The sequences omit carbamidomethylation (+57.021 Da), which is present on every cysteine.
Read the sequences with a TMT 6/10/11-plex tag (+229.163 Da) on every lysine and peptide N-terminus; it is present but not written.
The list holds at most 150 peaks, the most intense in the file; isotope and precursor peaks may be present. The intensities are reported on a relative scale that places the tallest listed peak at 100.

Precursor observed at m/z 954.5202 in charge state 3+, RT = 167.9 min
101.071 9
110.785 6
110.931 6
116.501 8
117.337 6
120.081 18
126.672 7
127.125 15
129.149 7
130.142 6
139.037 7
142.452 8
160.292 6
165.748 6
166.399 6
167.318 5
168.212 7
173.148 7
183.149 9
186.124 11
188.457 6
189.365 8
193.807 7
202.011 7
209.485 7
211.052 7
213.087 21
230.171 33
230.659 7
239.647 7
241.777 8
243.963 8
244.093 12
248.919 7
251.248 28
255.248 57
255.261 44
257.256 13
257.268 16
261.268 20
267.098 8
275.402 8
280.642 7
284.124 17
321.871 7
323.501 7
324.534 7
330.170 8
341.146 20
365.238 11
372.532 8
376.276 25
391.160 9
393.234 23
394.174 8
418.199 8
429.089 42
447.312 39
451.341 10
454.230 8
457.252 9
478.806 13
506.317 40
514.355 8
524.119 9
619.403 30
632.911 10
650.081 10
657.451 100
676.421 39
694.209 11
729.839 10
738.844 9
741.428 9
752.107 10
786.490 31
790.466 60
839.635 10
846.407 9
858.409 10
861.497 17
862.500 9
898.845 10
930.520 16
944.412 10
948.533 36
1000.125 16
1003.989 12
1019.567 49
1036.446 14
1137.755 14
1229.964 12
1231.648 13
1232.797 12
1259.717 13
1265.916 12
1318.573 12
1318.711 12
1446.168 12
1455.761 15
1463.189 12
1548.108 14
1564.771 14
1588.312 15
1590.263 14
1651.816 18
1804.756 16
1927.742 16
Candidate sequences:
* YLLGNASAPDAGLFDQNVEPLAK (prob. 99%)
Mods: only the fixed ones
Molecular formula: C124[13C]8H207N29[15N]2O39
Intensity explained: 43%
Precursor neutral mass: 2860.539 Da
Residues the ladder does not order: P9-D10, A11-V18, P20-L21
Fragment assignments: 657.451 [y4+]; 790.466 [b5+]; 1019.567 [b8+]; 506.317 [b2+]; 676.421 [b4+]; 447.312 [y2+]; 948.533 [b7+]; 230.171 [intact tag]; 786.490 [y5+]; 619.403 [b3+]; 376.276 [y1+]; 393.234 [b1+]; 341.146 [internal-PDAG]; 120.081 [Imm-F]; 284.124 [internal-APD]; 861.497 [b6+]; 930.520 [b7-H2O+]; 1455.761 [b13-NH3+]; 127.125 [reporter]; 1231.648 [b10+]; 244.093 [internal-DAG]; 365.238 [a1+]; 391.160 [internal-FDQ]; 862.500 [b6+ 13C]; 101.071 [Imm-Q]; 454.230 [internal-PDAGL]; 130.142 [reporter]

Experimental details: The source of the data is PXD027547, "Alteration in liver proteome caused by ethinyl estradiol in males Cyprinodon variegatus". The sample comes from Cyprinodon variegatus. Recorded for this sample: run type: fraction series; material: liver; sex: male; TMT mix: 5 ethinyl estradiol 100 ng/L pools and 5 solvent control (DMSO) pools; time: 7 days exposure. The digest was prepared with trypsin. Spectrometer: LTQ Orbitrap Elite.